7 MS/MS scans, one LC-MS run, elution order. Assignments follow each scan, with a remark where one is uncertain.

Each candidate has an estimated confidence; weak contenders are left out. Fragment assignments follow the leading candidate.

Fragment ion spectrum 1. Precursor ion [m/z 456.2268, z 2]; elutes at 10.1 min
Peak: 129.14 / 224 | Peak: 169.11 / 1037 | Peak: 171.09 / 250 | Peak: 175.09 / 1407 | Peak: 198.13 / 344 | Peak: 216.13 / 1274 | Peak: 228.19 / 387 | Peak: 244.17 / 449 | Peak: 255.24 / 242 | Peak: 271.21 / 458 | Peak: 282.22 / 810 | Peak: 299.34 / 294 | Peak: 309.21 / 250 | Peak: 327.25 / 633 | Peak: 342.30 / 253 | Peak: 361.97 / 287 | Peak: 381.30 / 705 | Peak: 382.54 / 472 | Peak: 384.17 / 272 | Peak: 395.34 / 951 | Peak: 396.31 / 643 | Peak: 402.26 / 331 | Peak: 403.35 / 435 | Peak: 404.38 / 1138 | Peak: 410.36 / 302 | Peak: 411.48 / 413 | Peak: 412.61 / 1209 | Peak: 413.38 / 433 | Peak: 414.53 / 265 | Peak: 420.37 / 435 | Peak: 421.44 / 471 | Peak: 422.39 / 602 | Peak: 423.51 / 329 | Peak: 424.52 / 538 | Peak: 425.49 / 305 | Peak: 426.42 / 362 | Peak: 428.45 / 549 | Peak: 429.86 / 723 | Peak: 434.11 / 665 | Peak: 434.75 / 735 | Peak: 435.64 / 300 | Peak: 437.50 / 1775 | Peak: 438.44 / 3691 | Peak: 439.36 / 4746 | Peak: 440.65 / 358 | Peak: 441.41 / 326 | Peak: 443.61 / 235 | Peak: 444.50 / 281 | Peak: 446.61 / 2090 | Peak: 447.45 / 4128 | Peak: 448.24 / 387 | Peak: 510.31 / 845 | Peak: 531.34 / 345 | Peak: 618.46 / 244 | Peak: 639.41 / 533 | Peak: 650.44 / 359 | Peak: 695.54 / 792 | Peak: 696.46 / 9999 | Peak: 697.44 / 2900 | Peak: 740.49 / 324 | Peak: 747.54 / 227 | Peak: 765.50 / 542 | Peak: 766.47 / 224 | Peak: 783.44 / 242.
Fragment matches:
mz,ion
381.30,y(3)
510.31,y(4)
639.41,y(5)
696.46,y(6)
412.61,y(7)^2
216.13,b(2)
402.26,b(4)
531.34,b(5)
618.46,b(6)
765.50,b(7)
129.14,y(1)-H2O
198.13,b(2)-H2O
255.24,b(3)-H2O
384.17,b(4)-H2O
447.45,p-H2O^2
697.44,y(6) 13C
766.47,b(7) 13C
Leading candidate: SKGQ[Deamidated]ESFK (confident)
Observed mass: 910.439 Da

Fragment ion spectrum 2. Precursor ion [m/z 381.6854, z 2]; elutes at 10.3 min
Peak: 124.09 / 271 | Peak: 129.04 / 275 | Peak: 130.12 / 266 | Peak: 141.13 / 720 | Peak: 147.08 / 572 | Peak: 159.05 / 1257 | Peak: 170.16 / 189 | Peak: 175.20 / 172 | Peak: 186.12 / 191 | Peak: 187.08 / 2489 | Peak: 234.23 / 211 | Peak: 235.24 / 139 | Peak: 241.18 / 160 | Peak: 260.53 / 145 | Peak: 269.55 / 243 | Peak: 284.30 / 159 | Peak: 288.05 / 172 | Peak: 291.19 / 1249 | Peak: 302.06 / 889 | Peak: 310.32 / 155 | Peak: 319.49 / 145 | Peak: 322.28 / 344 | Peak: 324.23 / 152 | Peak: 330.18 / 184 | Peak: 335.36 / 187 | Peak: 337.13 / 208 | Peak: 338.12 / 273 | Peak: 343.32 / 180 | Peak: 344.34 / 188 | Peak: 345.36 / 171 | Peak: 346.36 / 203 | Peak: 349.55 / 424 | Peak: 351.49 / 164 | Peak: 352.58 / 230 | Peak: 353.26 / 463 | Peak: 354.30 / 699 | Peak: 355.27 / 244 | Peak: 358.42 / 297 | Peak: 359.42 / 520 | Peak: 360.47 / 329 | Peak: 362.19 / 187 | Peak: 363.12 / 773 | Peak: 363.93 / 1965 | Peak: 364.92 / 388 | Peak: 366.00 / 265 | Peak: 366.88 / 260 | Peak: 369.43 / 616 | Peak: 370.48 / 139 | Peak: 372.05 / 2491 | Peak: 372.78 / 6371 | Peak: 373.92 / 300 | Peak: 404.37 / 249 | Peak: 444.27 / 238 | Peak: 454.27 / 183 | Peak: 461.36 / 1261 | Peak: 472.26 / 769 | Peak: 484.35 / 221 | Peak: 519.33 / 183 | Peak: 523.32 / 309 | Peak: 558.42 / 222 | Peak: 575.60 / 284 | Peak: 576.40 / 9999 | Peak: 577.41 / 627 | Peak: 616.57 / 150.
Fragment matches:
mz,ion
147.08,y(1)
234.23,y(2)
291.19,y(3)
404.37,y(4)
461.36,y(5)
576.40,y(6)
187.08,b(2)
302.06,b(3)
472.26,b(5)
558.42,y(6)-H2O
159.05,a(2)
372.78,p-H2O^2
577.41,y(6) 13C
Leading candidate: GQ[Deamidated]DGIGSK (probable)
Observed mass: 761.356 Da

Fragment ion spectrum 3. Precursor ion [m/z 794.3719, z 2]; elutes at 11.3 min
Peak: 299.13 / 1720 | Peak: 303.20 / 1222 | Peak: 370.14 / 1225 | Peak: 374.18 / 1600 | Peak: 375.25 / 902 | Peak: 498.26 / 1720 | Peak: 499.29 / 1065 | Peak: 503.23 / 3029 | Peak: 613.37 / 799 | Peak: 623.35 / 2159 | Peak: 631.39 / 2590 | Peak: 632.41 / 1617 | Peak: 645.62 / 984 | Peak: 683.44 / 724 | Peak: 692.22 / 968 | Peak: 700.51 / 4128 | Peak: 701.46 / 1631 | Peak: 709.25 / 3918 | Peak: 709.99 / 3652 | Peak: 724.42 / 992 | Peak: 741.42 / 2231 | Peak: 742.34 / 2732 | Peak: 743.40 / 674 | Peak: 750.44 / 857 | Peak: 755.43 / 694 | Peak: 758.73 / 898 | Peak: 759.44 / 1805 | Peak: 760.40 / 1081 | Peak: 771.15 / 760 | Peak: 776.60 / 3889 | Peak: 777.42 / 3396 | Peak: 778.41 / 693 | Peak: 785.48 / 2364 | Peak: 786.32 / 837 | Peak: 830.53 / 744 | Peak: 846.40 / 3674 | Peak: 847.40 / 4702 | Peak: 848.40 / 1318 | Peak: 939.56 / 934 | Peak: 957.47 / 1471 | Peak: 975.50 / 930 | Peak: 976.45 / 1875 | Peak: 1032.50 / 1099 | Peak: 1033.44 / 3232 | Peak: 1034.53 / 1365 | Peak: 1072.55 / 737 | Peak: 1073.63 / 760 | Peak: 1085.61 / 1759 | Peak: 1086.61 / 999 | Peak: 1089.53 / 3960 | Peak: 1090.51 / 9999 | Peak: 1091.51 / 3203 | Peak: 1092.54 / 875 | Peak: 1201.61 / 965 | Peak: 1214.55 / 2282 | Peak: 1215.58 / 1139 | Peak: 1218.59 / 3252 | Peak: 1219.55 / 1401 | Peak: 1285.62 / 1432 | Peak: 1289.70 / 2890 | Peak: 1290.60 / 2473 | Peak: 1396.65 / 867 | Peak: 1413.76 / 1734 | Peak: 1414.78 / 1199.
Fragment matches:
mz,ion
303.20,y(2)
374.18,y(3)
503.23,y(4)
631.39,y(5)
760.40,y(6)
847.40,y(7)
976.45,y(8)
1033.44,y(9)
1090.51,y(10)
1218.59,y(11)
1289.70,y(12)
645.62,y(12)^2
709.25,y(13)^2
299.13,b(3)
370.14,b(4)
498.26,b(5)
741.42,b(8)
957.47,b(10)
1085.61,b(11)
1214.55,b(12)
1285.62,b(13)
1413.76,b(14)
613.37,y(5)-H2O
742.34,y(6)-H2O
830.53,y(7)-NH3
1072.55,y(10)-H2O
1073.63,y(10)-NH3
700.51,y(13)-H2O^2
724.42,b(8)-NH3
1396.65,b(14)-NH3
785.48,p-H2O^2
848.40,y(7) 13C
1034.53,y(9) 13C
1086.61,b(11) 13C
1091.51,y(10) 13C
1215.58,b(12) 13C
1219.55,y(11) 13C
1290.60,y(12) 13C
1414.78,b(14) 13C
Leading candidate: AVQAQGGESQ[Deamidated]QEAQR (probable)
Observed mass: 1586.729 Da

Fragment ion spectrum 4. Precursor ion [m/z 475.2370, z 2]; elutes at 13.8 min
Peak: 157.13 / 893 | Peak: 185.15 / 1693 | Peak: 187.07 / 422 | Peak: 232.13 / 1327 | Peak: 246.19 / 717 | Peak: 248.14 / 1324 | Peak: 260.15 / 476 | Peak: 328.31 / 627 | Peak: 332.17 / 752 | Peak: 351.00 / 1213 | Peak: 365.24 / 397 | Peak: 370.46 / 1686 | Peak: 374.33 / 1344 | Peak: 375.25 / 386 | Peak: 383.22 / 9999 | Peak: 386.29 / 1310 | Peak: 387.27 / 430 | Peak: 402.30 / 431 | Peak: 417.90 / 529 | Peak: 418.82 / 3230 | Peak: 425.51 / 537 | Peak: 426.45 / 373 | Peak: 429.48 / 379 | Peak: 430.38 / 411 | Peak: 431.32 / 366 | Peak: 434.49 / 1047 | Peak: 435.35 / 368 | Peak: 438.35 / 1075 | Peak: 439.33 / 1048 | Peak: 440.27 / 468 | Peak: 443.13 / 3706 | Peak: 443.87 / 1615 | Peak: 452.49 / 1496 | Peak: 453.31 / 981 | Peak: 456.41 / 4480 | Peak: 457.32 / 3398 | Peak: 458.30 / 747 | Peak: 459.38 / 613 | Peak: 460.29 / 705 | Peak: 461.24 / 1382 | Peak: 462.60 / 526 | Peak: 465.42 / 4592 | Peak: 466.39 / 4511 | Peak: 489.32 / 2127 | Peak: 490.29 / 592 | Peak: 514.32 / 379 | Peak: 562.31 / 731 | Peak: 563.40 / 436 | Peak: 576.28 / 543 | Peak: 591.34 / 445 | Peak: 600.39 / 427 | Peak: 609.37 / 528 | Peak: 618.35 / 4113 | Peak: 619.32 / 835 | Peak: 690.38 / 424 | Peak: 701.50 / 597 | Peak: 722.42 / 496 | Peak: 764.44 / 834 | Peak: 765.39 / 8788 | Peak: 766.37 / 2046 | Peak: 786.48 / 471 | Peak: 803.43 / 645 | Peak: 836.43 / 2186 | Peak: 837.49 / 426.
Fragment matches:
mz,ion
260.15,y(2)
374.33,y(3)
489.32,y(4)
618.35,y(5)
765.39,y(6)
383.22,y(6)^2
836.43,y(7)
418.82,y(7)^2
185.15,b(2)
332.17,b(3)
461.24,b(4)
576.28,b(5)
690.38,b(6)
803.43,b(7)
600.39,y(5)-H2O
157.13,a(2)
375.25,y(3) 13C
490.29,y(4) 13C
619.32,y(5) 13C
766.37,y(6) 13C
837.49,y(7) 13C
Leading candidate: LAM[Oxidation]EN[Deamidated]NIK (probable)
Observed mass: 948.459 Da

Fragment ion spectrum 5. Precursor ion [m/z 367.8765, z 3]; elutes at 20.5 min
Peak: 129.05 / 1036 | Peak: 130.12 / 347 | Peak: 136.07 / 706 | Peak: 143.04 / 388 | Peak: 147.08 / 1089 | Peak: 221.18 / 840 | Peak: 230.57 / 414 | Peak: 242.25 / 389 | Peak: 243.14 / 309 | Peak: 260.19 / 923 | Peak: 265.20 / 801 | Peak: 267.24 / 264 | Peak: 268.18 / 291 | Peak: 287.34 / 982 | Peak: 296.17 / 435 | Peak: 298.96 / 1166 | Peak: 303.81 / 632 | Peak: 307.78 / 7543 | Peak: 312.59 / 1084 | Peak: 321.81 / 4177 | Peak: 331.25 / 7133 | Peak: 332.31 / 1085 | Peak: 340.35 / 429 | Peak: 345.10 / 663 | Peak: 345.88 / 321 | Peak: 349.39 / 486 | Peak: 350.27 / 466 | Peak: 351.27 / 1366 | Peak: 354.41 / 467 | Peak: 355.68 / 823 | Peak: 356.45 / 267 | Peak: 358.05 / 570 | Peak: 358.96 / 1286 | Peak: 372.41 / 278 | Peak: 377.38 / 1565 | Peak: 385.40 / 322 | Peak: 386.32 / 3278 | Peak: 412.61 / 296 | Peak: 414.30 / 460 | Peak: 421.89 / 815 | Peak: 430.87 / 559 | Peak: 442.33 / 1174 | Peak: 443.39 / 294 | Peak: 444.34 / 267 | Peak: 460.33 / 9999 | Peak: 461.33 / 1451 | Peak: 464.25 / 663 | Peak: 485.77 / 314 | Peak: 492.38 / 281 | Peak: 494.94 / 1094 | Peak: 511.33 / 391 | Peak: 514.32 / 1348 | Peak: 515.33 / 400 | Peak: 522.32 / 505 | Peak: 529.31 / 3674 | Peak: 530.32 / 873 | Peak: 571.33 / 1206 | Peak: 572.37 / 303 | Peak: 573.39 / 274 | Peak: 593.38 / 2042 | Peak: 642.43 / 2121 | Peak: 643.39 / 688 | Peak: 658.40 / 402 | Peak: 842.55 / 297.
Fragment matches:
mz,ion
147.08,y(1)
260.19,y(2)
331.25,y(3)
460.33,y(4)
287.34,y(5)^2
430.87,y(8)^2
494.94,y(9)^2
414.30,b(4)
529.31,b(5)
265.20,b(5)^2
642.43,b(6)
321.81,b(6)^2
386.32,b(7)^2
129.05,y(1)-H2O
442.33,y(4)-H2O
312.59,b(6)-H2O^2
377.38,b(7)-H2O^2
421.89,b(8)^2 or y(8)-H2O^2
443.39,y(4)-H2O 13C
461.33,y(4) 13C
530.32,b(5) 13C
643.39,b(6) 13C
Leading candidate: LKGDDLQ[Deamidated]AIK (confident)
Observed mass: 1100.608 Da

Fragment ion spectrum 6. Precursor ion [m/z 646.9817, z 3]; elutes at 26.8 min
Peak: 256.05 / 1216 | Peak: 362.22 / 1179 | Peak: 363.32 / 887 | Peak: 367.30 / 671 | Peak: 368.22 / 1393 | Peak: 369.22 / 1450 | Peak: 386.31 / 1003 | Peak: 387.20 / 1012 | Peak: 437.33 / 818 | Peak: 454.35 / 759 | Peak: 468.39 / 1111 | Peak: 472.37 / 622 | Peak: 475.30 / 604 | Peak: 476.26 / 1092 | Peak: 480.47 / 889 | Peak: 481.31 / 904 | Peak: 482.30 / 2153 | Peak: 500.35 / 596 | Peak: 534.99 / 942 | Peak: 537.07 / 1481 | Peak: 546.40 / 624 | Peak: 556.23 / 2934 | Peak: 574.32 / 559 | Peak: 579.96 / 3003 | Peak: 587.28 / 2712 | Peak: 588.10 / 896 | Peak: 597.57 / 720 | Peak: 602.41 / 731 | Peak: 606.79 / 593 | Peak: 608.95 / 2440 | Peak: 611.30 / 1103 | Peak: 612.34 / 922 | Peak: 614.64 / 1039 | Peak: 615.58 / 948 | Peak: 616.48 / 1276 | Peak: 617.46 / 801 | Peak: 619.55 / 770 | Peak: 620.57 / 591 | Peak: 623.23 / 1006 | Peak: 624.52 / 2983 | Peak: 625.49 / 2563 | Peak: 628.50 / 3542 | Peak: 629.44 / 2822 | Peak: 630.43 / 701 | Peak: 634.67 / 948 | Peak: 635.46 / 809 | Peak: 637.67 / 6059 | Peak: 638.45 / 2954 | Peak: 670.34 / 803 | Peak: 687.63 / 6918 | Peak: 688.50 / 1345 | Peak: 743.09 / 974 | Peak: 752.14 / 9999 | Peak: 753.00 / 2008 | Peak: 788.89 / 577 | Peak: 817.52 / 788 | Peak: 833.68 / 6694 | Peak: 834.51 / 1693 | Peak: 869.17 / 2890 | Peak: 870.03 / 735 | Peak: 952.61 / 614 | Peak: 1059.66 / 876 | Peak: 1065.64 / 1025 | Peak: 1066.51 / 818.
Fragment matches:
mz,ion
616.48,y(6)
468.39,y(8)^2
537.07,y(9)^2
587.28,y(10)^2
687.63,y(12)^2
752.14,y(13)^2
833.68,y(14)^2
556.23,y(14)^3
869.17,y(15)^2
579.96,y(15)^3
608.95,y(16)^3
437.33,b(4)
256.05,b(3)-H2O
Leading candidate: DSAYQ[Deamidated]SITHYRPVSASR (probable)
Observed mass: 1937.923 Da

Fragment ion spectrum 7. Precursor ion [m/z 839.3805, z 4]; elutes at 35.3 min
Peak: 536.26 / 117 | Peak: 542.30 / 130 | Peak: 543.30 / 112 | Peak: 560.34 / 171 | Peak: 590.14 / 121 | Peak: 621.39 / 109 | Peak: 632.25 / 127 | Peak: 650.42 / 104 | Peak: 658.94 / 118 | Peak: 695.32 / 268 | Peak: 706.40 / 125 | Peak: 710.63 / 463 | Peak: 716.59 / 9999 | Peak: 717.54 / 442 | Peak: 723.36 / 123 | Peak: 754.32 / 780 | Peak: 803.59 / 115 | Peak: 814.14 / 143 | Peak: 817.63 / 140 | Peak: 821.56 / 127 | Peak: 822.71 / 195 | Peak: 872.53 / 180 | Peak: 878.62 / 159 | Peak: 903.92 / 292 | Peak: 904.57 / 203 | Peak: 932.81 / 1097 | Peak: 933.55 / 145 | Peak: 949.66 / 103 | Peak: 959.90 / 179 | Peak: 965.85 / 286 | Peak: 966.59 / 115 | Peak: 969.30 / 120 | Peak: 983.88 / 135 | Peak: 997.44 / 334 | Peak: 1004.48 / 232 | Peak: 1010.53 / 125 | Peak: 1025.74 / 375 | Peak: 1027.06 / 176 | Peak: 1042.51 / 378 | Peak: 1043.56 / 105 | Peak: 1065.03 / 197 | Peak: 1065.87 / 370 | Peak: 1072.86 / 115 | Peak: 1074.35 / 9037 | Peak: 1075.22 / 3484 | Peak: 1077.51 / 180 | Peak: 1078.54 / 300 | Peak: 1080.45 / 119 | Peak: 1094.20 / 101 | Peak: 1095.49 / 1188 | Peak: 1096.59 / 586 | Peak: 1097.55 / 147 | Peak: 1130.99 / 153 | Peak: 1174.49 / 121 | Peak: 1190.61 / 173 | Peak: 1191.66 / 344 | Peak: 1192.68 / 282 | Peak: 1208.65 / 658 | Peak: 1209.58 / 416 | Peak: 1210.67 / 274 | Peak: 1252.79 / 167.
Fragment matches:
mz,ion
904.57,y(16)^2
1025.74,y(19)^2
1074.35,y(20)^2
716.59,y(20)^3
754.32,y(21)^3
932.81,y(25)^3
1095.49,b(10)
1208.65,b(11)
1078.54,b(10)-NH3
1191.66,b(11)-NH3
1096.59,b(10) 13C
1192.68,b(11)-NH3 13C
1209.58,b(11) 13C
Leading candidate: SGNSDVYENEIPGGQYTNLHFQ[Deamidated]AHSM[Oxidation]GLGSK (possible) / SGNSDVYENEIPGGQYTN[Deamidated]LHFQAHSM[Oxidation]GLGSK (unlikely) / SGNSDVYENEIPGGQ[Deamidated]YTNLHFQAHSM[Oxidation]GLGSK (unlikely)
Too few site-determining ions to place the modification firmly.
Observed mass: 3353.493 Da

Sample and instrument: The sample was sourced from Homo sapiens. The study maps proteins bound to the long non-coding RNA TUG1 in HEK293T cells by CRISPR-guided proximity biotinylation (CARPID) followed by quantitative mass spectrometry, under normal conditions and after camptothecin treatment. MALAT1-targeted CARPID serves as a specificity comparison. Experimental condition: strain: HEK293T; material: cells; treatment: bait: MALAT1-targeting guide RNA; method: CARPID proximity labelling, LC-MS/MS. Proteins were subjected to digestion with trypsin. MS2 resolution: low (0.5 m/z tolerance).